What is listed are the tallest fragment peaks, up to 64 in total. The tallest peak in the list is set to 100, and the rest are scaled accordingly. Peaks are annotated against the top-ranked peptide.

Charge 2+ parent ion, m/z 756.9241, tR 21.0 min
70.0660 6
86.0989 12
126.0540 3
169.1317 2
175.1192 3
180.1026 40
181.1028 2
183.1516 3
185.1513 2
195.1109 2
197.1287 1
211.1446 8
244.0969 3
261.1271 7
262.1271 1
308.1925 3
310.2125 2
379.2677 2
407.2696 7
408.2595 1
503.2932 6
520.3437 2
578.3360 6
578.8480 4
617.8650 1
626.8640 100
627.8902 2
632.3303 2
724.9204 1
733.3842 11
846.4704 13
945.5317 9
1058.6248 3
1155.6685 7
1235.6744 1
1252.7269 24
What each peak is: 70.0660 -> P immonium; 86.0989 -> L/I immonium; 175.1192 -> y1; 183.1516 -> internal PL-28; 195.1109 -> internal PP; 197.1287 -> b2-64; 211.1446 -> internal PL; 261.1271 -> b2; 262.1271 -> b2 isotope; 308.1925 -> internal PPL; 310.2125 -> internal PLV; 407.2696 -> internal PPLV; 503.2932 -> y4; 520.3437 -> internal PPLVI; 578.3360 -> y10^2; 617.8650 -> y11-18^2; 626.8640 -> y11^2; 632.3303 -> y5; 724.9204 -> p-64^2; 733.3842 -> y6; 846.4704 -> y7; 945.5317 -> y8; 1058.6248 -> y9; 1155.6685 -> y10; 1235.6744 -> y11-17; 1252.7269 -> y11
Possible identities: {"LM(ox)PPLVITESQIR": "99%"}
Molecular formula: C67H117N17O20S
Calculated mass: 1511.8382 Da
Explained intensity: 80%
Backbone bonds with an ion: 9 of 12
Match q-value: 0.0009
Observed mass: 1511.834 Da

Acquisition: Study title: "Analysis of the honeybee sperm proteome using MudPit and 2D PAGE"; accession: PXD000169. The sample was taken from Apis mellifera. Conditions of this sample: material: sperm; time: adult male, 2-3 weeks after emergence; method: MudPIT, strong cation exchange then C18, Agilent QTOF. Proteolysis was carried out with trypsin.